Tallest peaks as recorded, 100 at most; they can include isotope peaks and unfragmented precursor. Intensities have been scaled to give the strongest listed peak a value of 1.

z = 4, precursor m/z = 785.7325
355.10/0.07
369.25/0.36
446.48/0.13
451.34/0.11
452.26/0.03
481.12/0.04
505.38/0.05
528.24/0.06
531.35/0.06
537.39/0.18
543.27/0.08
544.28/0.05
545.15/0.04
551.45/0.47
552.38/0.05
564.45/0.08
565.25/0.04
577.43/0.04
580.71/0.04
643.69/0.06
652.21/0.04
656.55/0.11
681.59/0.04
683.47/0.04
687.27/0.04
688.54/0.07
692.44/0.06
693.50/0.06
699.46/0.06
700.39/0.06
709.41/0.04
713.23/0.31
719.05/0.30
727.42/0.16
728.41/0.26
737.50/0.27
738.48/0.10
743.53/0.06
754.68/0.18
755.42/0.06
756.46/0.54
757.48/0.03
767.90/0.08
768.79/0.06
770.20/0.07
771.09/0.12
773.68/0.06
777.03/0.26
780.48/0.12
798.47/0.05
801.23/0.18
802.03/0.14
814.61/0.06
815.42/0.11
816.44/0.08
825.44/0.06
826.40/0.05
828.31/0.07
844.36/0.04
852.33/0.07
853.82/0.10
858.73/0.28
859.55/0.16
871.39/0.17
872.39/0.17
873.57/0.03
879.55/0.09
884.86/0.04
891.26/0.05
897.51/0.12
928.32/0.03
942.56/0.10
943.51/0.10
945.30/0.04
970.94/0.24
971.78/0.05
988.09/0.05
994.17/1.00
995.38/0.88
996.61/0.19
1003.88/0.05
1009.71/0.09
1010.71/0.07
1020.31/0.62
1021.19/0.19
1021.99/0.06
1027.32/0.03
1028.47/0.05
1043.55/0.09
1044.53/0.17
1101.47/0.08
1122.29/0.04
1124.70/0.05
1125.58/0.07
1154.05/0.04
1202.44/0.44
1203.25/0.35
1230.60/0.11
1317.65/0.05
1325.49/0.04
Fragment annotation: y1 = 451.34 | y2 = 564.45 | y4 = 780.48 | y5 = 879.55 | y6^2+ = 656.55 | y7^2+ = 713.23 | y13^2+ = 1020.31 | y17^2+ = 1202.44 | b1 = 737.50 | b1^2+ = 369.25 | b3^2+ = 446.48 | b5^2+ = 551.45 | b9^2+ = 743.53 | b10^2+ = 801.23 | b11^2+ = 858.73 | b13^3+ = 754.68 | b17^3+ = 897.51 | y1 M+1 = 452.26 | b1 M+1 = 738.48
Peptide candidates: {"(tmtpro)-K(tmtpro)PGPLPSSLDDLK(tmtpro)VSELK(tmtpro)": 0.99}
Modified residues: a TMTpro tag on the N-terminus, a TMTpro tag on K1, a TMTpro tag on K13 and a TMTpro tag on K18
Molecular formula: C118[13C]28H247N25[15N]8O40
Mass error: -0.0 ppm
Cleavages seen: 11 of 17
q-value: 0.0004
Taxon: Homo sapiens
Stretches of unproven order: P2-G3, P4-L5, P6-L9, S15-E16

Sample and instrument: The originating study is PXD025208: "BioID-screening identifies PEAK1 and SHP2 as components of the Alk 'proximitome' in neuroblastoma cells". Sample from Homo sapiens. Sample details: strain: neuroblastoma cell line expressing inducible ALK-BirA*; material: cells; extract: streptavidin pull-down of biotinylated proteins. The enzyme used for digestion was trypsin. Spectra were recorded on Orbitrap Fusion Lumos using CID fragmentation. The fragment scans are low resolution (about ±0.5 m/z).